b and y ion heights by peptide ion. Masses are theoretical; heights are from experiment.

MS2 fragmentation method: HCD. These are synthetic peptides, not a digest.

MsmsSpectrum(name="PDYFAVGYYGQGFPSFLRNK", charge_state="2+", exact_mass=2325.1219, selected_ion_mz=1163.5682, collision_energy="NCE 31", peak_mz=np.array([213.087,261.156,376.150,417.257,523.219,530.341,594.256,677.409,693.324,750.346,764.441,788.899,817.410,861.494,866.944,902.462,913.409,975.997,1008.562,1057.528,1065.584,1076.472,1193.643,1250.664,1261.552,1413.727,1465.642,1576.791,1633.812,1732.881,1803.918]), i=np.array([471,24,825,97,386,104,1000,76,370,176,68,25,81,842,67,109,142,80,116,161,312,56,76,447,20,381,26,116,496,93,32]), assignment=["b2","y2","b3","y3","b4","y4","b5","y5","b6","b7","y6","y13++","y14++","y7","y15++","y16++","b8","y17++","y8","y18++","y9","b9","y10","y11","b11","y12","b13","y13","y14","y15","y16"])

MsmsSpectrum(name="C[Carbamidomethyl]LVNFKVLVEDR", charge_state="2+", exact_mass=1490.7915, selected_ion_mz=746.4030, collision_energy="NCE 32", peak_mz=np.array([175.119,274.122,290.146,373.190,419.188,429.756,487.233,503.290,518.257,560.311,609.846,631.341,634.302,666.388,730.409,762.397,858.504,861.465,974.549,1005.573,1073.618,1119.616,1202.660,1218.684]), i=np.array([551,1000,336,417,154,40,134,41,206,177,237,441,115,84,620,30,496,96,28,373,27,701,92,360]), assignment=["y1","b2","y2","b3","y3","y7++","b4","y8++","y4","y9++","y10++","y5","b5","y11++","y6","b6","y7","b7","b8","y8","b9","y9","b10","y10"])

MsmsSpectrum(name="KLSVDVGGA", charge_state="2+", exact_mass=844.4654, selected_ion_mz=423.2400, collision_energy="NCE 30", peak_mz=np.array([147.076,204.098,242.186,272.160,303.166,321.695,329.218,350.205,378.716,418.193,428.287,517.262,543.314,604.294,642.382,699.404,756.425]), i=np.array([1000,453,72,27,62,80,49,165,31,37,139,7,687,7,290,270,285]), assignment=["y2","y3","b2","b5++","y4","b6++","b3","b7++","b8++","y5","b4","y6","b5","y7","b6","b7","b8"])